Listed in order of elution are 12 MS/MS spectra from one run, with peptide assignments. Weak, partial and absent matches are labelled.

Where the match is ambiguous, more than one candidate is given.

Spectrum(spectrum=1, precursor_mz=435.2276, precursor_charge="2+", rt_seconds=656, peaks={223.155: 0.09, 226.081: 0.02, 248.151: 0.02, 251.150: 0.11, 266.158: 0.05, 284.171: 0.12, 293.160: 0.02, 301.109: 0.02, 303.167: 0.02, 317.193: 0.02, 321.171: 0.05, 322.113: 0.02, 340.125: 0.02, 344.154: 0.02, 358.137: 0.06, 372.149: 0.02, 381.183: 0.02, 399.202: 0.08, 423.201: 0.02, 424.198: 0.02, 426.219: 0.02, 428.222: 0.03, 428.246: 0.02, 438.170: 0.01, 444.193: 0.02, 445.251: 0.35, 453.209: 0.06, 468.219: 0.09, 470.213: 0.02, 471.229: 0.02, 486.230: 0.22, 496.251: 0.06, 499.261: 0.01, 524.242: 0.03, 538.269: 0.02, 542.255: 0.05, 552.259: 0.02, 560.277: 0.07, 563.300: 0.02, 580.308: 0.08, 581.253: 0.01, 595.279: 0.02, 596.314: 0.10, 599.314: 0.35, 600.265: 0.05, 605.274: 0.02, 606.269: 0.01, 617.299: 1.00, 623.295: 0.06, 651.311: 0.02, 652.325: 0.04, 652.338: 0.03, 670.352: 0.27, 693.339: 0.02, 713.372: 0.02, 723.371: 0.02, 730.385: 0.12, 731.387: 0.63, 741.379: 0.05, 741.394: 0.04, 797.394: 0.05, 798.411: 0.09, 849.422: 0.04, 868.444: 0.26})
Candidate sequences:
* AGAALSDHK | 0.99
Fragment matches:
- 284.171: y2
- 399.202: y3
- 486.230: y4
- 599.314: y5
- 670.352: y6
- 741.394: y7
- 798.411: y8
- 468.219: y4-H2O
- 652.338: y6-H2O
- 426.219: parent-H2O²⁺
- 322.113: internal SDH-H2O
- 340.125: internal SDH
- 453.209: internal LSDH

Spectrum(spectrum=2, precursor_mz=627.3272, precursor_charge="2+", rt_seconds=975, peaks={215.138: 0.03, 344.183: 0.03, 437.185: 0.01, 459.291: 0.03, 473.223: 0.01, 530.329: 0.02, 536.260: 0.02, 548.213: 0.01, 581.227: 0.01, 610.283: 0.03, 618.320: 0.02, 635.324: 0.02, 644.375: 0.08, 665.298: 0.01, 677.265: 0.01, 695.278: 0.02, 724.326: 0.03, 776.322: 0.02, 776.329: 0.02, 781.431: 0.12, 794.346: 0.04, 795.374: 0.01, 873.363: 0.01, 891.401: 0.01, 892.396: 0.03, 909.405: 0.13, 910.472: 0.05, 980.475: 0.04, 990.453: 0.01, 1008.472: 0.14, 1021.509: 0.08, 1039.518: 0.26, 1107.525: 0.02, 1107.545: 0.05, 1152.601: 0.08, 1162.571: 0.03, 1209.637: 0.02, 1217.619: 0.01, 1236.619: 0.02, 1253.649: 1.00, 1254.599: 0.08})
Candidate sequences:
* TLEEHNANVVK | 0.99
Fragment matches:
- 459.291: y4
- 530.329: y5
- 644.375: y6
- 781.431: y7
- 910.472: y8
- 1039.518: y9
- 1152.601: y10
- 215.138: b2
- 344.183: b3
- 473.223: b4
- 610.283: b5
- 724.326: b6
- 909.405: b8
- 1008.472: b9
- 1107.545: b10
- 1021.509: y9-H2O
- 891.401: b8-H2O
- 990.453: b9-H2O
- 980.475: a9
- 618.320: parent-H2O²⁺
- 1253.649: parent

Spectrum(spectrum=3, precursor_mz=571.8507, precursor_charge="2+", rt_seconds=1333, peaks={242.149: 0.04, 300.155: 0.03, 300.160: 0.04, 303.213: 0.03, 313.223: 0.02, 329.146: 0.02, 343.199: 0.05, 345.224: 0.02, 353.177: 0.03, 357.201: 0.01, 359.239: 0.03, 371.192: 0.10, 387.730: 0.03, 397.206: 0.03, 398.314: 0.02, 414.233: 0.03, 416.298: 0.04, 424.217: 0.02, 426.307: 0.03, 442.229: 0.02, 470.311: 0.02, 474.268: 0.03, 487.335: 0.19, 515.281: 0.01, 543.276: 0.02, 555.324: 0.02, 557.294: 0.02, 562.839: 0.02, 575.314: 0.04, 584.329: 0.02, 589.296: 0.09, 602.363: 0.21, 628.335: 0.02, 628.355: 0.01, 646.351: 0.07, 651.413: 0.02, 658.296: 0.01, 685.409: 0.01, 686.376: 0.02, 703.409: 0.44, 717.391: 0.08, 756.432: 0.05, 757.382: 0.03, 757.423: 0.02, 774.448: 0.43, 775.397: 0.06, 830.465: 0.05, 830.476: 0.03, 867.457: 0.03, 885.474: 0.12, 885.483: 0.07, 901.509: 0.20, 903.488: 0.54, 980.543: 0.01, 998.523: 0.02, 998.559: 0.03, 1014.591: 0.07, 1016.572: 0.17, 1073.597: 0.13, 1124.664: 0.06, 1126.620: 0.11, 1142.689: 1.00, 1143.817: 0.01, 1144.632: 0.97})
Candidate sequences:
* KLALKDEIGR | 0.90
Fragment matches:
- 345.224: y3
- 474.268: y4
- 589.296: y5
- 717.391: y6
- 830.476: y7
- 901.509: y8
- 1014.591: y9
- 313.223: b3
- 426.307: b4
- 651.413: b6-H2O
- 398.314: a4
- 562.839: parent-H2O²⁺
- 1142.689: parent
Probable second peptide in the scan: AGIEATDALRK, 2+, precursor 572.82. Ions: b3 242.149, y2 303.213, b4 371.192, y3 416.298, b5 442.229, y4 487.335, b6 543.276, y5 602.363, y6 703.409, y7 774.448, y8 903.488, b10 998.523, y9 1016.572, y10 1073.597

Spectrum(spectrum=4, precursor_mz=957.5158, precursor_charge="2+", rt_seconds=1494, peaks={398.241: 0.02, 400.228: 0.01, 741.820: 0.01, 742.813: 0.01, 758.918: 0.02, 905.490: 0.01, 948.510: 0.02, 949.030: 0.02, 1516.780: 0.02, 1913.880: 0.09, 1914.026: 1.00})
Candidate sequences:
* KPATPPPAPPAAPTGYQPR | 0.60
Fragment matches:
- 400.228: y3
- 1516.780: y15
- 398.241: b4
- 948.510: parent-H2O²⁺
- 1914.026: parent

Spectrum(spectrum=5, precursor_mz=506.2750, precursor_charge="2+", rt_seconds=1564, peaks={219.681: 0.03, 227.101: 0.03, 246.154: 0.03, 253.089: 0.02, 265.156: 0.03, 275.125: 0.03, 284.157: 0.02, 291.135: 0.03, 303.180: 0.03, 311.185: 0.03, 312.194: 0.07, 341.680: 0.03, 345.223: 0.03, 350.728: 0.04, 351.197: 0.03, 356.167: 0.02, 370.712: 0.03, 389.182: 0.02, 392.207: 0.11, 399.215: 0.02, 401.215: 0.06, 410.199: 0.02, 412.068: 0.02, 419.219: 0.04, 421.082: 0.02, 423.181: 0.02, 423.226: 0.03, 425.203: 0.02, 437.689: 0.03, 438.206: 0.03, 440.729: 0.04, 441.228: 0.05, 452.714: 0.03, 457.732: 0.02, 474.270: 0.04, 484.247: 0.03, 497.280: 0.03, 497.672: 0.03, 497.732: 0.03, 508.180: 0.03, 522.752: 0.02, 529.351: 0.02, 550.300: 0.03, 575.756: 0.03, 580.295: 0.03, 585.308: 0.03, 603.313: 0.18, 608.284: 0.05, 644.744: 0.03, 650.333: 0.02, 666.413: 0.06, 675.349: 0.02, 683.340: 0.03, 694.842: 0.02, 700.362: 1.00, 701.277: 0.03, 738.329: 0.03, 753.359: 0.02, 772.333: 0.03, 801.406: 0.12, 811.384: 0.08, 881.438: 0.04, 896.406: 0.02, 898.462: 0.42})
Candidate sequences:
* IPTPEEVAR | 0.99
Fragment matches:
- 246.154: y2
- 345.223: y3
- 474.270: y4
- 603.313: y5
- 700.362: y6
- 801.406: y7
- 401.215: y7²⁺
- 898.462: y8
- 312.194: b3
- 585.308: y5-H2O
- 683.340: y6-NH3
- 341.680: y6-H2O²⁺
- 392.207: y7-H2O²⁺
- 881.438: y8-NH3
- 440.729: y8-H2O²⁺
- 441.228: y8-NH3²⁺
- 497.280: parent-H2O²⁺
- 227.101: internal PE
- 425.203: internal PTPE

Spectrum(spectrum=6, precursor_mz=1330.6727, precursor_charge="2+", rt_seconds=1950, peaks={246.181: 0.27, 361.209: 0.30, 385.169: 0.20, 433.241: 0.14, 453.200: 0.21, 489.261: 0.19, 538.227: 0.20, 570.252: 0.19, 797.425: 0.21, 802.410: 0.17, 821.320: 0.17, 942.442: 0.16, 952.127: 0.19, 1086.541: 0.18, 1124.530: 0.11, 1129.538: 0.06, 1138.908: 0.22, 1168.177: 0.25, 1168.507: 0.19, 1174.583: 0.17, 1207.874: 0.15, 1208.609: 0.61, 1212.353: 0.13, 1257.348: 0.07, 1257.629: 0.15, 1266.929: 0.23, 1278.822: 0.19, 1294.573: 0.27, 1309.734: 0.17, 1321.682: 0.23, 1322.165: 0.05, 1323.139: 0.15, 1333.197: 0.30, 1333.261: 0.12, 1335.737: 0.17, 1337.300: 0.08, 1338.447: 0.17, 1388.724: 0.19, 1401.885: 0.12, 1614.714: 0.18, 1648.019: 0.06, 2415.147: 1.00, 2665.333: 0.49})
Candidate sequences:
* TGFRPTVGATADITGANTNPASAGADVK | 0.60
Fragment matches:
- 246.181: y2
- 361.209: y3
- 489.261: y5
- 1174.583: b12
- 1388.724: b14
- 1086.541: b23²⁺
- 2415.147: b26
- 1257.629: b27²⁺
- 797.425: y9-H2O
- 942.442: y21-H2O²⁺
- 1321.682: parent-H2O²⁺
- 1322.165: parent-NH3²⁺

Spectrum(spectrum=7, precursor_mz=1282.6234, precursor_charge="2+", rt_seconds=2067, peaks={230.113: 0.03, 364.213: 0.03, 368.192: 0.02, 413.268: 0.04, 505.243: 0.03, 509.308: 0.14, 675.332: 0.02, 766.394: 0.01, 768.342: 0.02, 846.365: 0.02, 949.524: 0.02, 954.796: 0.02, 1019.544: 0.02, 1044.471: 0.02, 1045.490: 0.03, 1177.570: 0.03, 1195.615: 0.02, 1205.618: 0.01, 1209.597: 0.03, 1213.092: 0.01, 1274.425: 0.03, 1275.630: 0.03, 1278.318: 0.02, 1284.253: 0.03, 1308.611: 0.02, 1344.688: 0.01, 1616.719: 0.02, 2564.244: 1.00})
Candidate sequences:
* AAAGAYAGPDQAPAFDAAPVDQPPPAK | 0.60
Fragment matches:
- 509.308: y5
- 1019.544: y10
- 1205.618: y12
- 505.243: b6
- 1044.471: b12
- 1616.719: b18
- 2564.244: parent

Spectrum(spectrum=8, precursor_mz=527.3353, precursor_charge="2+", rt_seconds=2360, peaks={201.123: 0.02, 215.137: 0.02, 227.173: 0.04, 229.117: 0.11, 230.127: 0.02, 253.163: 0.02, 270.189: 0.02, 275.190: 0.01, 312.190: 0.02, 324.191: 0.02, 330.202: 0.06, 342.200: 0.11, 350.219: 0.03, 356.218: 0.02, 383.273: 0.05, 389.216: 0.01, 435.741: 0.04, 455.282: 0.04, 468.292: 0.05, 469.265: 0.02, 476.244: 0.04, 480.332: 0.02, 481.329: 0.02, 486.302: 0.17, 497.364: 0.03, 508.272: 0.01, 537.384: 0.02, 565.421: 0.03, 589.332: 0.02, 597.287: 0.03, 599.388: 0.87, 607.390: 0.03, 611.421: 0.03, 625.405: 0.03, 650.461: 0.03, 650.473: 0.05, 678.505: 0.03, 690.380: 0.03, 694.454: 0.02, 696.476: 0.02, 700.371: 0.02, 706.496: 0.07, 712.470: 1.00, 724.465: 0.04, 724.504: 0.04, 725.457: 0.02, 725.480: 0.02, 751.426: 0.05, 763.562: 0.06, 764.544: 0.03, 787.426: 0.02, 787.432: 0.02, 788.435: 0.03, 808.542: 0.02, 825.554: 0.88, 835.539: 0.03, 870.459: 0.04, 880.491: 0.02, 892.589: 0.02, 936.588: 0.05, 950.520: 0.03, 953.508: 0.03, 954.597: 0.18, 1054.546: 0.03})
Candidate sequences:
* VEIILRPLT | 0.99
Fragment matches:
- 330.202: y3
- 486.302: y4
- 599.388: y5
- 712.470: y6
- 825.554: y7
- 954.597: y8
- 229.117: b2
- 342.200: b3
- 455.282: b4
- 724.465: b6
- 215.137: y2-H2O
- 312.190: y3-H2O
- 468.292: y4-H2O
- 694.454: y6-H2O
- 936.588: y8-H2O
- 324.191: b3-H2O
- 201.123: a2
- 696.476: a6
- 227.173: internal II
- 270.189: internal LR
- 356.218: internal EII
- 383.273: internal ILR

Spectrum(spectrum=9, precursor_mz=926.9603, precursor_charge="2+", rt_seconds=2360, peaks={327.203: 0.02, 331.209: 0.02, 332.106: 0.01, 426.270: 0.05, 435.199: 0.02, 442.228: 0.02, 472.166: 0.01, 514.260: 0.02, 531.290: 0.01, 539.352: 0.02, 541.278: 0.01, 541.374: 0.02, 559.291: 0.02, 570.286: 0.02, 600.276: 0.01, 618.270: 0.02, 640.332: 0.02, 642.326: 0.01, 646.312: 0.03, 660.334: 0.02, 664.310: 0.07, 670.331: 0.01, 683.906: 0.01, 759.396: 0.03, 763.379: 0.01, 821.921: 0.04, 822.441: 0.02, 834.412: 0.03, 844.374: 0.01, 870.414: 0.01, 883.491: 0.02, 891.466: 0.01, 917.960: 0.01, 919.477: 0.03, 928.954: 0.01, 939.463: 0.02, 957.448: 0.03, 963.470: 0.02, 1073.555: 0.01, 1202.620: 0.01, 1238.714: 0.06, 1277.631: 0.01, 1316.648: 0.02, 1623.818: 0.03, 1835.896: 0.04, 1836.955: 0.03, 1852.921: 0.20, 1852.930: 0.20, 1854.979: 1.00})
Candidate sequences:
* SFGATLTNVQAVTQEMR | 0.90
Fragment matches:
- 435.199: y3
- 664.310: y5
- 763.379: y6
- 834.412: y7
- 891.466: b9
- 559.291: b6-H2O
- 660.334: b7-H2O
- 917.960: parent-H2O²⁺
- 1852.930: parent

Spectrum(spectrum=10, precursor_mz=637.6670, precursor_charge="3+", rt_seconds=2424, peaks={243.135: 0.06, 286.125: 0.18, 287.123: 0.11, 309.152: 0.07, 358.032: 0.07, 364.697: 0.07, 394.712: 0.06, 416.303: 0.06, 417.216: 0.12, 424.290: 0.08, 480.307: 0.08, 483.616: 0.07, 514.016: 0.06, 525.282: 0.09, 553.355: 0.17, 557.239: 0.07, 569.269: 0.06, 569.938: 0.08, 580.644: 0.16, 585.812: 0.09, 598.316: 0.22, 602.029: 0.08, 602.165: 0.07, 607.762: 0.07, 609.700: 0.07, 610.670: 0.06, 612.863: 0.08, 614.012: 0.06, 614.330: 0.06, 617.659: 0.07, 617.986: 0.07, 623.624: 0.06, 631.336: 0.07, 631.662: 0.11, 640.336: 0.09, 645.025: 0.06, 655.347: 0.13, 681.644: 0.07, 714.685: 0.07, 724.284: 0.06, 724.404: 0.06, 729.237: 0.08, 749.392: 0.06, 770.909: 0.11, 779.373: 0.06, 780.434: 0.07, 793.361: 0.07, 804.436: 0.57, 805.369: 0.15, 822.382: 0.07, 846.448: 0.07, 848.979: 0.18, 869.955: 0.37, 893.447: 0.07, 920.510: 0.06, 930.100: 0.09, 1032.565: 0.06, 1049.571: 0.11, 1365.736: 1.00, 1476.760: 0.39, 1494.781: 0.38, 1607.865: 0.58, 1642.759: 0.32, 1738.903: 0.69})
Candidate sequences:
* ATMIEGLFGSVDHHLKR | 0.90
Fragment matches:
- 553.355: y4
- 598.316: y10²⁺
- 1365.736: y12
- 1494.781: y13
- 1607.865: y14
- 804.436: y14²⁺
- 1738.903: y15
- 869.955: y15²⁺
- 417.216: b4
- 394.712: y6-NH3²⁺
- 1476.760: y13-H2O
- 286.125: b3-H2O
- 631.662: parent-H2O³⁺
- 243.135: internal IE

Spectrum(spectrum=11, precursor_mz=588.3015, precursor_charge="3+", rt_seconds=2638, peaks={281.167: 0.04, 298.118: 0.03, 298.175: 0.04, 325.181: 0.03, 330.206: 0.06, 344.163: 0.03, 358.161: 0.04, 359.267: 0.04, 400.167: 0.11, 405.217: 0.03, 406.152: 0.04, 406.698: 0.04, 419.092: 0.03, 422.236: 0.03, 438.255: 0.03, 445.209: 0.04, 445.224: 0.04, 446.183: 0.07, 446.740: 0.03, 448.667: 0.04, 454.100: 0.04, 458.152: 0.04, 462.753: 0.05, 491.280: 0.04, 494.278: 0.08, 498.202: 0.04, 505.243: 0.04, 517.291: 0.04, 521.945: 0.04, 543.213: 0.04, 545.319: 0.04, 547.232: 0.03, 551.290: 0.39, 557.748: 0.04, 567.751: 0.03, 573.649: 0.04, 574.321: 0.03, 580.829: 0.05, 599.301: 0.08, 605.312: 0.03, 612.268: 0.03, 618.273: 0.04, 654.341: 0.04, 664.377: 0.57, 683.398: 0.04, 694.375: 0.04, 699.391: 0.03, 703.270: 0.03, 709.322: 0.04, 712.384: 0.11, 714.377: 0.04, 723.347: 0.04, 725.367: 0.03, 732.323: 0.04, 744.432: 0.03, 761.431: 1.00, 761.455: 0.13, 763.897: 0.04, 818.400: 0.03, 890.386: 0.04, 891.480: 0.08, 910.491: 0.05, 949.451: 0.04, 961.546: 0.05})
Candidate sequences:
* GVEWC(cam)VASIPLGGYVR | 0.60
* GVEWC(cam)VASLPLGGYVR | 0.30
Fragment matches, assuming the first:
- 551.290: y5
- 664.377: y6
- 761.431: y7
- 961.546: y9
- 298.175: internal SIP
- 446.183: internal WC(cam)V

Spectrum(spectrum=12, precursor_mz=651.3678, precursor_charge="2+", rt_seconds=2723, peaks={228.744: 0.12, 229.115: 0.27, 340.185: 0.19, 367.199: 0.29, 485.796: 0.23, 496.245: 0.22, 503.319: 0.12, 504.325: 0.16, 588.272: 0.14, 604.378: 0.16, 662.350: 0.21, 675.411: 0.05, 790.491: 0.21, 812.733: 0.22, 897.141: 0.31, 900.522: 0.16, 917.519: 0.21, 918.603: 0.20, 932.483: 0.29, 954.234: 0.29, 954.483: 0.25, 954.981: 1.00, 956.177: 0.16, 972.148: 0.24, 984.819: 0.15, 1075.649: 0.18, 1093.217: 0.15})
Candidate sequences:
* EVGVEIATGVTVK | 0.90
Fragment matches:
- 503.319: y5
- 604.378: y6
- 675.411: y7
- 917.519: y9
- 229.115: b2
- 900.522: y9-NH3
- 367.199: b4-H2O
- 496.245: b5-H2O

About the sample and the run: The sample was taken from Caulobacter vibrioides NA1000. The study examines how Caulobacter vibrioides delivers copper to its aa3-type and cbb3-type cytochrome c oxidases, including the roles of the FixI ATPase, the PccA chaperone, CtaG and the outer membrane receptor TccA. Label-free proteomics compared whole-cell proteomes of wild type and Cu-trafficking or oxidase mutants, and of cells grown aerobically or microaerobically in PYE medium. Washed cell pellets lysed by pressure disruption with 0.01% SDS; FASP with DTT/iodoacetamide and overnight trypsin digestion; nanoElute C18 25 cm nano-LC coupled to timsTOF Pro, DDA-PASEF, Mascot search. Sample conditions: strain: NA1000; material: whole cells. Digest: trypsin. The instrument used was timsTOF Pro.